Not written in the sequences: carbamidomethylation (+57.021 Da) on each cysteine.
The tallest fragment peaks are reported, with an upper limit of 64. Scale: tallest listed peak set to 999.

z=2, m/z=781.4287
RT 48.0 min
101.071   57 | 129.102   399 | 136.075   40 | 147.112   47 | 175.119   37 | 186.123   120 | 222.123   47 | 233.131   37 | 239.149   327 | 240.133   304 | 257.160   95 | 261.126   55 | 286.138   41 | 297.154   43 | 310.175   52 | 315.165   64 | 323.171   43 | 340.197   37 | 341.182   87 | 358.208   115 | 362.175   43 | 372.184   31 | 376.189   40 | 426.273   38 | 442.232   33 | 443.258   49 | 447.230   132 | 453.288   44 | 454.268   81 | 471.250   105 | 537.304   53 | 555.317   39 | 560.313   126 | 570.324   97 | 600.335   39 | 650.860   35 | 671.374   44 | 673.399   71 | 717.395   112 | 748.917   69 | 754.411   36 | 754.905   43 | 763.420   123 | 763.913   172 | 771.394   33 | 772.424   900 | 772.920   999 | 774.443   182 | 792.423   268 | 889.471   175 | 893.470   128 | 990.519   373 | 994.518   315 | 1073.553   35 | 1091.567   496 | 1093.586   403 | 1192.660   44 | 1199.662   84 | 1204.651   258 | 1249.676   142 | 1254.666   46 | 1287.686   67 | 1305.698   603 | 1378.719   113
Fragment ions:
101.071  a1
175.119  y1
239.149  b2-H2O
240.133  b2-NH3
257.160  b2
340.197  b3-H2O
341.182  b3-NH3
358.208  b3
376.189  y3
447.230  y4
454.268  b4-NH3
555.317  b5-NH3
560.313  y5
650.860  b12(2+)
717.395  y13(2+)
771.394  b7-NH3
772.424  precursor-H2O(2+)
772.920  precursor-NH3(2+)
774.443  y7
889.471  b8
990.519  y9
1073.553  y10-H2O
1091.567  y10
1204.651  y11
1287.686  y12-H2O
1305.698  y12
Proposed peptide: QKTLTTDTIIANSR
Estimated confidence: 99%
Elemental formula: C65H116N20O24
Theoretical neutral mass: 1560.8471 Da
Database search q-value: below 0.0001
Observed mass: 1560.843 Da
Residues whose order the peaks leave open: T6-D7
Probable second peptide in the scan: GKEGVVTTPSGLQYK, charge 2, m/z 782.42; its peaks: y1 147.112, b2 186.123, y2 310.175, b3 315.165, b6 570.324, b7 671.374, y7 792.423, y8 893.470, y9 994.518, y10 1093.586, y11 1192.660, y12 1249.676, b13 1254.666, y13 1378.719

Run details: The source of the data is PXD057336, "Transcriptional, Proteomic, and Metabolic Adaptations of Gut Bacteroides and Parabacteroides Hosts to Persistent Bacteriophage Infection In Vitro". Protease used: trypsin. Data were collected with HCD fragmentation on Orbitrap Exploris 480.